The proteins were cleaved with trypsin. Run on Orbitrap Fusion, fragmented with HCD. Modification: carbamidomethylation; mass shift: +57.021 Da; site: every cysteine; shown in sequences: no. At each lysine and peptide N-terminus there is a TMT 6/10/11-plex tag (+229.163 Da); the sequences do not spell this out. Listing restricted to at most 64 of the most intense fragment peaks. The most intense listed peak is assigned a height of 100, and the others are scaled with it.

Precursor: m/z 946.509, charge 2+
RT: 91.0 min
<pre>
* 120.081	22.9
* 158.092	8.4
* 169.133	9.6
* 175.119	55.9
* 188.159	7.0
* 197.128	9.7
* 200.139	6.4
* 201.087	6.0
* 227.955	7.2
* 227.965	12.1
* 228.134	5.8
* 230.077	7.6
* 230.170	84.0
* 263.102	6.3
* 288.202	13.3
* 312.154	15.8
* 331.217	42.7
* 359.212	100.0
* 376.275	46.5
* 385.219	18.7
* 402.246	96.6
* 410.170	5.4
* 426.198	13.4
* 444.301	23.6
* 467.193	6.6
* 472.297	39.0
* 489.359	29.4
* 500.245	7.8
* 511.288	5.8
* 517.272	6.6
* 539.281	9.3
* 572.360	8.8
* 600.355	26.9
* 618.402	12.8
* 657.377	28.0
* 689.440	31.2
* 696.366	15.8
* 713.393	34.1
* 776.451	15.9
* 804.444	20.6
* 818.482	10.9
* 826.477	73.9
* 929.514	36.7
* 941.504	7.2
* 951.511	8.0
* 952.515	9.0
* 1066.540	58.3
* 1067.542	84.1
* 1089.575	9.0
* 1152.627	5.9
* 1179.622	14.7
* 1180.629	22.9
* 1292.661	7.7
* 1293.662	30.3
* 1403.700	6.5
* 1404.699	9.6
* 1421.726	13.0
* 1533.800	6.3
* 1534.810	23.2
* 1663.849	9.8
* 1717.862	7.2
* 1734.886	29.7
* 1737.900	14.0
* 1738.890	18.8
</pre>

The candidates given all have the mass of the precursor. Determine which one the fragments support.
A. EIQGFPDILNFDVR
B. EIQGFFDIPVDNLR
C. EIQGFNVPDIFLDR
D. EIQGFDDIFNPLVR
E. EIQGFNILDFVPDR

B = EIQGFFDIPVDNLR. Looking at matched b and y ions, we get 8 for A, 17 for B, 8 for C, 8 for D and 8 for E.

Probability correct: 0.99
Peak identities:
120.08  imm. F
158.09  y1-NH3
169.13  internal PV-CO
175.12  y1
197.13  internal PV
200.14  internal NL-CO
228.13  internal NL
230.08  internal DN
230.17  cleaved tag
263.10  internal FD
288.20  y2
312.15  internal PVD
331.22  a1
359.21  b1
385.22  y3-NH3
402.25  y3
410.17  internal FFD
426.20  internal PVDN
444.30  a2
467.19  internal GFFD
472.30  b2
500.25  y4-NH3
517.27  y4
539.28  internal PVDNL
572.36  a3
600.36  b3
657.38  b4
696.37  y6-NH3
713.39  y6
776.45  a5
804.44  b5
826.48  y7
941.50  y8
951.51  b6
952.52  b6 13C
1066.54  b7
1179.62  b8
1292.66  y11
1403.70  y12-NH3
1404.70  y12-NH3 13C
1533.80  y13